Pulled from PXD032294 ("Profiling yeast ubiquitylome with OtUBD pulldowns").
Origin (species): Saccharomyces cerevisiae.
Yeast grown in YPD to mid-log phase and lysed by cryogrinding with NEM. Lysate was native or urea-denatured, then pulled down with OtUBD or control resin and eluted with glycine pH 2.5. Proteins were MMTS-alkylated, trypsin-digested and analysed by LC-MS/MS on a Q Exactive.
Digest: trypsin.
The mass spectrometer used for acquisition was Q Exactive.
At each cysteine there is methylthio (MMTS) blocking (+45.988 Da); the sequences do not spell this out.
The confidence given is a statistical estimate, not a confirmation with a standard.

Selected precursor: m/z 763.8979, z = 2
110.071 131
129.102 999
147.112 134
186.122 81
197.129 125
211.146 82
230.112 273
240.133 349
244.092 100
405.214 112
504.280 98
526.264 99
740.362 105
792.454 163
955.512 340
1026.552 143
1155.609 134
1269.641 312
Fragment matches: 129.102 y(1)-H2O, 147.112 y(1), 186.122 internal GK, 240.133 b(2)-H2O, 244.092 internal NE, 792.454 y(7), 955.512 y(8), 1026.552 y(9), 1155.609 y(10), 1269.641 y(11)
Call: EKNEAYFAELGKK (99%)
Formula: C69H107N17O22
Calculated monoisotopic mass: 1525.7777 Da
Error: +2.3 ppm
Intensity explained: 73%
Organism: Saccharomyces cerevisiae
Observed mass: 1525.781 Da
Stretches of unproven order: E1-K2, F7-K12